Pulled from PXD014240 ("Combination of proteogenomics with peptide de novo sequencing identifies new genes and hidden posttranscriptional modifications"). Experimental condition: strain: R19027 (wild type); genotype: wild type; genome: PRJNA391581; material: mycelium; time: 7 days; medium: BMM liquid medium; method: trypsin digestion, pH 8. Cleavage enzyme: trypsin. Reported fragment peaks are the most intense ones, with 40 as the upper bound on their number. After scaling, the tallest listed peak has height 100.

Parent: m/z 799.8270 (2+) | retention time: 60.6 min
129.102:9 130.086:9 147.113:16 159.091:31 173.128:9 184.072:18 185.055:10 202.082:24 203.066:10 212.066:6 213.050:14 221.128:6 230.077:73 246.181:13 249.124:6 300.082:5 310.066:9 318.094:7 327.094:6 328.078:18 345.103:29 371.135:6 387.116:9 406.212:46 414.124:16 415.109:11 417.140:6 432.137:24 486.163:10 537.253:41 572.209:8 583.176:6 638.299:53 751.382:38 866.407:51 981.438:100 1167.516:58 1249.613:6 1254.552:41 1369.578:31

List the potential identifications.
#1 NDDSWDDLTMC[Carbamidomethyl]VK (confidence 99%)

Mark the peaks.
y1 147.113 | y2 246.181 | y3 406.212 | y4 537.253 | y5 638.299 | y6 751.382 | y7 866.407 | y8 981.438 | y9 1167.516 | y10 1254.552 | y11 1369.578 | b2 230.077 | b3 345.103 | b4 432.137 | y1-18 129.102 | y1-17 130.086 | b2-18 212.066 | b2-17 213.050 | b3-18 327.094 | b3-17 328.078 | b4-18 414.124 | b4-17 415.109 | a2 202.082 | int(DS-18) 185.055 | int(DS) 203.066 | int(DDS-18) 300.082 | int(DDS) 318.094 | int(WDD) 417.140 | imm W 159.091